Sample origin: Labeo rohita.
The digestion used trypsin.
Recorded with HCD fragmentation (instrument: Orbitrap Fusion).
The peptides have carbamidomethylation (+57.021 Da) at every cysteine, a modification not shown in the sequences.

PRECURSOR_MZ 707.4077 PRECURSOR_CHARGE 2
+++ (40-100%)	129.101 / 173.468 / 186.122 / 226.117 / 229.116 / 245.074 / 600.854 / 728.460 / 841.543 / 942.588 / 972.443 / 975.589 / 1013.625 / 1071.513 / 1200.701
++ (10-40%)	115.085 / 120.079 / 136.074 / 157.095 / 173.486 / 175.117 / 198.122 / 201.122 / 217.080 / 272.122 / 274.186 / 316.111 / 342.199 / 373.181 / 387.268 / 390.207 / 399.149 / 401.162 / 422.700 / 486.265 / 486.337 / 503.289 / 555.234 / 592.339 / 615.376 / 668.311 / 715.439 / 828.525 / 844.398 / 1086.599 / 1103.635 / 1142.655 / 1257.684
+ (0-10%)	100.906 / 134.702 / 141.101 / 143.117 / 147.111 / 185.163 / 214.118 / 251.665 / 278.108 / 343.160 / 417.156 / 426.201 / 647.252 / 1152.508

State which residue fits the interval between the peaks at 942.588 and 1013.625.
For a gap of 71.037, the match is alanine (A), with residue mass 71.037.

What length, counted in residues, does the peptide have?
Residues: 13.

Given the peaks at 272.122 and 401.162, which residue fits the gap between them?
That is a gap of 129.040, so it matches glutamate (E) (residue mass 129.043).

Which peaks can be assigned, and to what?
a2 129.101, b2 157.095, y1 175.117, b3 272.122, y2 274.186, int DEA 316.111, int IEV 342.199, y3 387.268, b4 401.162, int DEAT 417.156, y4 486.337, b6-H2O 555.234, y5 615.376, y6 728.460, y7 841.543, y8 942.588, y9 1013.625, y11 1257.684

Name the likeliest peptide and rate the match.
1. GVDEATIIEVLVR (90%)

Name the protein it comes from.
Annexin (H4Q32_003051, A0ABQ8MPI8), residues 54 to 66 (not unique: other genes encoding it, 1).

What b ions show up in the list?
b2, b3 and b4.

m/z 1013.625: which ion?
mz=1013.625; ion=y9; description=the last 9 residues (ATIIEVLVR), charge 1+